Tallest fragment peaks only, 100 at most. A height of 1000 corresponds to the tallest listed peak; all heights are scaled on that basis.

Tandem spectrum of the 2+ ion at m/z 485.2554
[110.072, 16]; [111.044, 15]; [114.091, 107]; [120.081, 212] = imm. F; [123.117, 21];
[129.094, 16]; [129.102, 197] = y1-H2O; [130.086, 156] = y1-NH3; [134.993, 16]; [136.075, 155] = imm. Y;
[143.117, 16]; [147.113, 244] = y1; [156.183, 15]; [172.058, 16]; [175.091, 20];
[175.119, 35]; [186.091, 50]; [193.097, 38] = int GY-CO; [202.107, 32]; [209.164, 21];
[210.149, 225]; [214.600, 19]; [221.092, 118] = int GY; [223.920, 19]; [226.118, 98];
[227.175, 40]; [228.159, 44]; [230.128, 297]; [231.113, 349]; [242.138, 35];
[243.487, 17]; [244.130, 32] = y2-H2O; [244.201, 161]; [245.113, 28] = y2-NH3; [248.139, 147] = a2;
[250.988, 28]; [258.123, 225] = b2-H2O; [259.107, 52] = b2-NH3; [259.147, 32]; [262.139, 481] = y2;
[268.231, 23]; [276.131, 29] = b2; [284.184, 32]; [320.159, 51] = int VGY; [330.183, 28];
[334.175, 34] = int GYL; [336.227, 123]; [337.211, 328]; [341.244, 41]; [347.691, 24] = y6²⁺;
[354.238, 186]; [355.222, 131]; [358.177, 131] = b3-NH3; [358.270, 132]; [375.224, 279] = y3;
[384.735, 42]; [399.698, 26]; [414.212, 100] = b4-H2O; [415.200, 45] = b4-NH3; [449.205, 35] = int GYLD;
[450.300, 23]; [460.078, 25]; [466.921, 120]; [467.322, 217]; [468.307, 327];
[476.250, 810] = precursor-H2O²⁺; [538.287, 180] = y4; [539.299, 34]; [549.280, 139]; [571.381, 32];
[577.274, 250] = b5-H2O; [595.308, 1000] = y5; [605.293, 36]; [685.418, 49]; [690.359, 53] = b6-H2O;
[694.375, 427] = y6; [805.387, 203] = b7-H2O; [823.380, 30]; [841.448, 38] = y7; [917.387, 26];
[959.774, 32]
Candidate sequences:
1. QFVGYLDK, 99%
Modifications: none
Theoretical neutral mass: 968.4967 Da
Mass error: -0.5 ppm
Matched intensity: 59%
Cleavages seen: 7 of 7
Source protein: Uncharacterized protein C1orf141 (C1orf141, Q5JVX7)
Organism: Homo sapiens
Order not shown by the fragments: none

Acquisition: The sample analysed here came from Homo sapiens. For digestion, trypsin was used. The experiment used HCD for fragmentation.